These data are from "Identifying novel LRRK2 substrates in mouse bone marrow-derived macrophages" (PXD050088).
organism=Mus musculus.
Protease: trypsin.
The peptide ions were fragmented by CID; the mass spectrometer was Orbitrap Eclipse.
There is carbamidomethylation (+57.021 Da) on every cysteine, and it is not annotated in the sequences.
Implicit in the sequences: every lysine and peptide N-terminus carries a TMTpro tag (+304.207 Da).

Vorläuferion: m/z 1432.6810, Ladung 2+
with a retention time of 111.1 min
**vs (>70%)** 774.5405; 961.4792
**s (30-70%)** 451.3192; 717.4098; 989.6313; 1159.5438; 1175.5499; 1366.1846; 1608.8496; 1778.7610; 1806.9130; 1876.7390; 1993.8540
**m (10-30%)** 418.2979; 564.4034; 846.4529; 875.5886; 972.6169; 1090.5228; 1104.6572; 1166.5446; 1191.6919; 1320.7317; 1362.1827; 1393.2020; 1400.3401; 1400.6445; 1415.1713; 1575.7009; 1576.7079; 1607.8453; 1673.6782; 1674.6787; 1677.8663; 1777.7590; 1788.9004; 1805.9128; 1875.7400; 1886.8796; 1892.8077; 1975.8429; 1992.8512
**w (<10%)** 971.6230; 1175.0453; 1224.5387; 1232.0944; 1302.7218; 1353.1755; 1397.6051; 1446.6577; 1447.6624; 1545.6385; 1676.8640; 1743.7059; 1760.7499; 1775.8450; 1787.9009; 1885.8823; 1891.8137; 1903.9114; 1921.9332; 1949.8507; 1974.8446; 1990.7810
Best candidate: LPSDEDES[+79.9663]GTEESDNTPLLK
Confidence: almost certain, 98%
Modifications: phosphorylation on S8
Molecular formula: C105[13C]14H193N24[15N]4O50P
Calculated mass: 2863.3509 Da
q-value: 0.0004
Order not fixed by the main ion series: P2-D4, G9-E11, P17-L18
Fragment annotation: y1 (451.3192), y2 (564.4034), y4 (774.5405), y5 (875.5886), y6 (989.6313), y7 (1104.6572), y8 (1191.6919), y9 (1320.7317), y12 (1607.8453), b1 (418.2979), b4 (717.4098), b5 (846.4529), b6 (961.4792), b7 (1090.5228), b12 (1673.6782), b14 (1875.7400), y6-H2O (971.6230), y9-H2O (1302.7218), y13-H3PO4 (1676.8640), y14-H3PO4 (1805.9128), y14-H2O (1885.8823), y19-H3PO4++ (1175.0453), b8-H3PO4 (1159.5438), b11-H3PO4 (1446.6577), b12-H3PO4 (1575.7009), b14-H3PO4 (1777.7590), b15-H3PO4 (1891.8137), b16-H3PO4 (1992.8512), b11-H3PO4 13C (1447.6624), b12-H3PO4 13C (1576.7079), y12 13C (1608.8496), b12 13C (1674.6787), y13-H3PO4 13C (1677.8663), b14-H3PO4 13C (1778.7610), y14-H3PO4 13C (1806.9130), b14 13C (1876.7390), y14-H2O 13C (1886.8796), b15-H3PO4 13C (1892.8077)